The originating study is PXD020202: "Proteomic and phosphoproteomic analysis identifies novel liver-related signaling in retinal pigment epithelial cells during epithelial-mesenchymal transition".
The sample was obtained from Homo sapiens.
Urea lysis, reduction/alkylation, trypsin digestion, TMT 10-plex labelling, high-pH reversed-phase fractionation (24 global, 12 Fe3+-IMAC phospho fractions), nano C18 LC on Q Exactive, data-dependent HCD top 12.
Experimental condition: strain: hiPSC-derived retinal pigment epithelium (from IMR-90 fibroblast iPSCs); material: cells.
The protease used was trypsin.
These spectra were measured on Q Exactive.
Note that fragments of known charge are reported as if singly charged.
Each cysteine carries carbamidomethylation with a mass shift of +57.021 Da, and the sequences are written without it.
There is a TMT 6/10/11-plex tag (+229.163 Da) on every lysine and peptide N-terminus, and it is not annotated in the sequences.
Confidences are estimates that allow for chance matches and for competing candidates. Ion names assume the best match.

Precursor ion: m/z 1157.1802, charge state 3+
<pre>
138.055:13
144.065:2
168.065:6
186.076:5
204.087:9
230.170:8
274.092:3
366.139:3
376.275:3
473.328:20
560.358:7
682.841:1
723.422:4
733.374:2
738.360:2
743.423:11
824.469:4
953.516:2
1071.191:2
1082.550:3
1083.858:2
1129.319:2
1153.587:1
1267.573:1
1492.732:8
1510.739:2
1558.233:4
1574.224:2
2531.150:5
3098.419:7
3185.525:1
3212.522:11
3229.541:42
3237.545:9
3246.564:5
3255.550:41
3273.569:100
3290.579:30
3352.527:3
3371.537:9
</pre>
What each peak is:
- y1+, 376.275
- y2+, 473.328
- y3+, 560.358
- y4+, 723.422
- y5+, 824.469
- y6+, 953.516
- y7+, 1082.550
- y8+, 1153.587
- b4+, 743.423
- b10+, 1510.739
- b9-NH3++, 682.841
- b10-H2O+, 1492.732
- intact tag, 230.170
Possible identities:
#1 IERDSREHEEPT[+79.9663]TS[+79.9663]EMAEETYSPK, very low
#2 IERDS[+79.9663]REHEEPTTS[+79.9663]EMAEETYSPK, very low
#3 IERDSREHEEPTT[+79.9663]S[+79.9663]EMAEETYSPK, very low
#4 IERDS[+79.9663]REHEEPT[+79.9663]TSEMAEETYSPK, very low